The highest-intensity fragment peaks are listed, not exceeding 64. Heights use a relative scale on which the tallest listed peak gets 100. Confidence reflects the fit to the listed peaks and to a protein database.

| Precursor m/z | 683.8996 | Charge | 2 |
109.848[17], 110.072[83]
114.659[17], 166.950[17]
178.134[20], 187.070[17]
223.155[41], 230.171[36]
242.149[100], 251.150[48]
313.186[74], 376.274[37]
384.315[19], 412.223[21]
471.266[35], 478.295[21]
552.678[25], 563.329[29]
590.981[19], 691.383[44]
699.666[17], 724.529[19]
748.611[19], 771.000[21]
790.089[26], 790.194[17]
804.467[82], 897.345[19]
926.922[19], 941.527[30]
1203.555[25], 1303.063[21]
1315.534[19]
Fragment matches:
ion	m/z
y1 +K(+229.16)	376.274
y4 +EGE	691.383
y5 +L	804.467
y6 +H	941.527
y6^2+	471.266
b2 +LQ	242.149
b3 +A	313.186
b5 +IH	563.329
internal EG	187.070
internal IH-CO	223.155
internal IH	251.150
imm H	110.072
intact tag	230.171
Peptide call: LQAIHLEGEK(+229.16) (confidence 99%)
Modifications: a TMT 6/10/11-plex tag on K10
Molecular formula: C58[13C]4H104N15[15N]O18
Mass error: +2.0 ppm
Share of listed intensity explained: 62%
Cleavages seen: 6 of 9
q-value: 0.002
From protein: Myomesin 2 (MYOM2, G1T4T6)
Residues: 436-445
Species: Oryctolagus cuniculus

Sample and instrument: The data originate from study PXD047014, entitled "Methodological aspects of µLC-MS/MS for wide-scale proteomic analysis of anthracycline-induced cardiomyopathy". The sample originates from Oryctolagus cuniculus. Sample details: strain: New Zealand White; material: left ventricular myocardium; tmt channels: daunorubicin-treated and saline control, 3 animals each. Digestion enzyme: trypsin. Fragment spectra were generated by HCD and measured on Q Exactive.